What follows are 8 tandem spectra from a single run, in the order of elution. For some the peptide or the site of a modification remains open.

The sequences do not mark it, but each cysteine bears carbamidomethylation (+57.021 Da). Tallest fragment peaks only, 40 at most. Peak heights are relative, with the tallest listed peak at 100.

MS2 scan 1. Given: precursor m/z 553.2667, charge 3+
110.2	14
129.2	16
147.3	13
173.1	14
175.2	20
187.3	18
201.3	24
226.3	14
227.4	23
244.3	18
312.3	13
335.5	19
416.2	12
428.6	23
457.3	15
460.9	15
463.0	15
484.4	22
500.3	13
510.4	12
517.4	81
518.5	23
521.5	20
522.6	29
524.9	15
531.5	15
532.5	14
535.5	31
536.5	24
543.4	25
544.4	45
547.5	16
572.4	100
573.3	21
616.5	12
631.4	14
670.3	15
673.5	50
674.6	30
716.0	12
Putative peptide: RGDGADPEGEGVTLQR selected as M+1 - 0.80
Annotated peaks:
ion	m/z
b6	572.4
y4	517.4
y6	673.5
y10(2+)	543.4
b9(2+)	428.6
y4 M+1	518.5
b6 M+1	573.3
y1	175.2
b11(2+)	521.5
b7(2+)	335.5
a1	129.2
b5	457.3
y4-NH3	500.3
y3	416.2
y5	616.5

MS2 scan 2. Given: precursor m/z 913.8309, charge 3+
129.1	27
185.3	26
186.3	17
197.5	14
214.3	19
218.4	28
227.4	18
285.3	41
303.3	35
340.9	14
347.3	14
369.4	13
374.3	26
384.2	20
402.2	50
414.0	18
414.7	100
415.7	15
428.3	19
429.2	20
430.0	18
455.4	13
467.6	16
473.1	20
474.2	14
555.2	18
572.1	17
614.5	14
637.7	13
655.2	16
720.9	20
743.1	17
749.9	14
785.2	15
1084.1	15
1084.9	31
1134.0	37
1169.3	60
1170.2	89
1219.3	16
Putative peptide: STNVAVDSGGGLLKPTVASQNQSLPVAK selected as M+1 - 0.75; else STNVAVDSGGGLLKPTVASQNQ(deam)SLPVAK - 0.05
A deamidated peptide is hard to tell from a heavier isotope of the unmodified one.
Annotated peaks, taking the likeliest candidate:
ion	m/z
y4	414.7
y24(2+)	1169.3
b4	402.2
b3-H2O	285.3
y23(2+)	1134.0
b3	303.3
y2	218.4
y1-H2O	129.1
a4	374.3
b4-H2O	384.2
b6-NH3 or y16-H2O(3+)	555.2
y4 M+1	415.7
y22(2+)	1084.1
y6	614.5
b5-H2O	455.4

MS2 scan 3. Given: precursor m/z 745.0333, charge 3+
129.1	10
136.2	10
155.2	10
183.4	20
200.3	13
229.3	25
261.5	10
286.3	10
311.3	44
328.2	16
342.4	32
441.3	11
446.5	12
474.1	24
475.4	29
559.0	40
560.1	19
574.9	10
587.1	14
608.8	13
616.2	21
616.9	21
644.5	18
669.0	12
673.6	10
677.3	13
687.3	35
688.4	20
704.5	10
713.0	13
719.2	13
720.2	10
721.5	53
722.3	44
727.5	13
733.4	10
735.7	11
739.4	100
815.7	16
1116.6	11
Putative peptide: QAQYLGMPIN(deam)GPFKPDHYR - 0.40
Annotated peaks:
ion	m/z
precursor-H2O(3+)	739.4
y12(2+)	721.5
b3-NH3	311.3
y9(2+)	559.0
y5	687.3
y3	475.4
y10(2+)	616.2
y5 M+1	688.4
y6 or y14(2+)	815.7
b3	328.2
b2	200.3
y9	1116.6
Y immonium	136.2

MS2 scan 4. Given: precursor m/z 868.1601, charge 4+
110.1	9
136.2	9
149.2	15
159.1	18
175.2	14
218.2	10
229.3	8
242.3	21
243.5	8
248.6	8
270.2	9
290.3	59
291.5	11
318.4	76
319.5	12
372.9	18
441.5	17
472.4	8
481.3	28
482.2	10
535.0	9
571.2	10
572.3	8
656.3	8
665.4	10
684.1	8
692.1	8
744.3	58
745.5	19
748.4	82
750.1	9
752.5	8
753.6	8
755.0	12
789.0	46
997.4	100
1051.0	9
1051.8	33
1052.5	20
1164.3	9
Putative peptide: WMYPGDGPLQSNDKEQLQAGWSVHPGAQTDR selected as M+1 - 0.70; else WMYPGDGPLQSNDKEQLQAGWSVHPGAQ(deam)TDR - 0.05
Annotated peaks, taking the likeliest candidate:
ion	m/z
b2 or b5(2+)	318.4
y2	290.3
y7	744.3
b3	481.3
y7 M+1	745.5
W immonium	159.1
y7(2+)	372.9
y8(2+)	441.5
y1	175.2
b3 M+1	482.2
b6	750.1
Y immonium	136.2
H immonium	110.1

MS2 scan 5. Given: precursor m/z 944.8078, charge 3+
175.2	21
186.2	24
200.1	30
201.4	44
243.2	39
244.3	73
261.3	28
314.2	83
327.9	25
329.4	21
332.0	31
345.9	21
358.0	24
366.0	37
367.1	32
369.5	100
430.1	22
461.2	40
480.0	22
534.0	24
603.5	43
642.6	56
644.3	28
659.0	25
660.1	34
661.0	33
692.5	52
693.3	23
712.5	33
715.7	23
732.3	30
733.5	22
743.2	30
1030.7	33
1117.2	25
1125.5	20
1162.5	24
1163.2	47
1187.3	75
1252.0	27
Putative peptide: EAMEAQIQNFGQTPSQLLIEPHPPR selected as M+1 - 0.25; else EAMEAQIQNFGQTPSQ(deam)LLIEPHPPR - 0.20; else EAMEAQIQNFGQ(deam)TPSQLLIEPHPPR - 0.15; else EAMEAQIQN(deam)FGQTPSQLLIEPHPPR - 0.10
Annotated peaks, taking the likeliest candidate:
ion	m/z
y3	369.5
y12(2+)	692.5
y5	603.5
b4	461.2
b6	660.1
b3	332.0
y6	732.3
y13(2+)	743.2
y17(3+) or y11(2+)	644.3
b10	1162.5
b13-H2O(2+)	715.7
y8(2+)	480.0
y1	175.2

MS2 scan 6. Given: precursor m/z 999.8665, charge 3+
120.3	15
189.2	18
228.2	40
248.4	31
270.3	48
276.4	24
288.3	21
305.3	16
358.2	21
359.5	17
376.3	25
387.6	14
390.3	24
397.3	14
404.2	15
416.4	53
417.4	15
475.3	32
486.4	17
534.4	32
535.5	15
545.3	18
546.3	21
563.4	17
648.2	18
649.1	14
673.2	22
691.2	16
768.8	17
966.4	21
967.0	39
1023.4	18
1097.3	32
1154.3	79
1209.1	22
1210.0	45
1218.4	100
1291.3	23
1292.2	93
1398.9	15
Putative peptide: TSVQFQNFLPTVVHPGDLQTQLAVQTK selected as M+1 - 0.30; else TSVQFQNFLPTVVHPGDLQ(deam)TQLAVQTK - 0.25; else TSVQFQNFLPTVVHPGDLQTQ(deam)LAVQTK - 0.15; else TSVQFQN(deam)FLPTVVHPGDLQTQLAVQTK - 0.05
Annotated peaks, taking the likeliest candidate:
ion	m/z
b4	416.4
b3-H2O	270.3
y4	475.3
y2	248.4
y3	376.3
y23(2+)	1291.3
b3	288.3
y3-H2O	358.2
y5 or b5-NH3	546.3
b5-H2O	545.3
b2	189.2
y19(2+)	1023.4
b5	563.4
y14(2+)	768.8
y13-H2O(2+) or b6	691.2
b4 M+1	417.4
F immonium	120.3
y13	1398.9

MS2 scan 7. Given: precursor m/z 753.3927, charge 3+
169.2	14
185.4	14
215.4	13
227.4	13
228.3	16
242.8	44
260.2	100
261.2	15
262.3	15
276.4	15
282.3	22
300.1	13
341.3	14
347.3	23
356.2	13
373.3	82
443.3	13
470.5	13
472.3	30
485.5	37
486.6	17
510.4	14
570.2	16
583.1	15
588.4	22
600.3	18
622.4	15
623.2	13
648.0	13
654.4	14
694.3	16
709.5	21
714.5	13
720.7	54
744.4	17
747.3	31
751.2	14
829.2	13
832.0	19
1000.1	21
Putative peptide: VCLVQGTAEALNAVHSFIAEK selected as M+1 - 0.60; else VCLVQGTAEALN(deam)AVHSFIAEK - 0.15; else VCLVQ(deam)GTAEALNAVHSFIAEK - 0.10
Annotated peaks, taking the likeliest candidate:
ion	m/z
b2	260.2
b3	373.3
precursor-H2O(3+)	747.3
b4	472.3
y3	347.3
b5	600.3
y6	694.3
y2	276.4
y4-NH3	443.3

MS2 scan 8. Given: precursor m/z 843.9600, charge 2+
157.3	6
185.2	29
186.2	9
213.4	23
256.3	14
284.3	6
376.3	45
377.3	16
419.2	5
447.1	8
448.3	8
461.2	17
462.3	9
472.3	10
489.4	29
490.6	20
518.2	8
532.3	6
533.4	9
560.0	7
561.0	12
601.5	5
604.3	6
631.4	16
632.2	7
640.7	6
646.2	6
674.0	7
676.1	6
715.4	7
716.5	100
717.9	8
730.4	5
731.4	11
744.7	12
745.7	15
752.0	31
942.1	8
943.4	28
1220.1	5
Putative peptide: unassigned

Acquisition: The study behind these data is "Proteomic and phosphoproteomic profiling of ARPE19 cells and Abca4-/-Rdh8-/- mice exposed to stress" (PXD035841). The study's record names Homo sapiens and Mus musculus. Retinas lysed in urea buffer, FASP trypsin digestion, C18 desalting; TiO2 phosphopeptide enrichment for phospho runs. Nano-LC on 50 cm PepMap C18, Orbitrap Fusion Lumos, data-dependent stepped HCD, label-free quantification. The protease used was trypsin. How were the spectra acquired? On Orbitrap Fusion Lumos, using HCD. Fragments were measured at unit resolution, so match them within 0.5 m/z.